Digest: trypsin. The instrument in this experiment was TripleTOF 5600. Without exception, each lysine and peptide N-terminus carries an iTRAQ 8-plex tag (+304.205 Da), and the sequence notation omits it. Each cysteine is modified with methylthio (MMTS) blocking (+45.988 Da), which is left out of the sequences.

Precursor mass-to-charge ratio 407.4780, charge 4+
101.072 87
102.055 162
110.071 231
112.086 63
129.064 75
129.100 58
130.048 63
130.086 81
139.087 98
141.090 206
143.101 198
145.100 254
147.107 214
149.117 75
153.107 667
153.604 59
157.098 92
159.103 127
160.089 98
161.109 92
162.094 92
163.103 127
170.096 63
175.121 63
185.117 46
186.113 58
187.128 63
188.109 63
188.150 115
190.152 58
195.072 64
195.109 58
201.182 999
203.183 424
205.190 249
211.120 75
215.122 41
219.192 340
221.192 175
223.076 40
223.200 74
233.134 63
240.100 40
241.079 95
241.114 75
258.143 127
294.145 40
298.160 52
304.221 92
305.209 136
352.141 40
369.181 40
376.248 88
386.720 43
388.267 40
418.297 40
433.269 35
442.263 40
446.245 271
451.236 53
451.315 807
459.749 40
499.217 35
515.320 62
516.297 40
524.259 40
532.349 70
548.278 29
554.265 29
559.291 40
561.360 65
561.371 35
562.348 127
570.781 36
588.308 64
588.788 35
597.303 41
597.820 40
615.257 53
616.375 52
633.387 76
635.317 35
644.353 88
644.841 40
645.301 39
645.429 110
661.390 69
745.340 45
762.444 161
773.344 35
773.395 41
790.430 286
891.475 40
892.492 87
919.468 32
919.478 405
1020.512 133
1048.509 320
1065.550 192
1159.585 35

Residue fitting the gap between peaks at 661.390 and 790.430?
Taking the difference yields 129.040, in agreement with glutamate (E), residue mass 129.043.

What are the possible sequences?
  AREEEEQK | 0.99

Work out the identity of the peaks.
y1+ (451.315) | y6++ (548.278) | b1+ (376.248) | b2+ (532.349) | b3+ (661.390) | b4+ (790.430) | b5+ (919.478) | b6+ (1048.509) | b7++ (588.788) | y2-H2O+ (561.360) | y2-NH3+ (562.348) | b2-NH3+ (515.320) | b4-NH3+ (773.395) | b4-H2O++ (386.720) | b5-H2O++ (451.236) | a3+ (633.387) | a5+ (891.475) | immonium Q (101.072) | immonium E (102.055) | immonium R-NH3 (112.086) | intact tag (305.209)

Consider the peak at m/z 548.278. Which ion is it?
m/z 548.278 is y6++: the last 6 residues (EEEEQK), charge 2+.

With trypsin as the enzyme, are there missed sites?
1; cleavage was missed after R2.

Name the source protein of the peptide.
28 kDa heat- and acid-stable phosphoprotein (PDAP1, Q13442), residues 34 to 41.

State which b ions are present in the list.
b1, b2, b3, b4, b5, b6 and b7.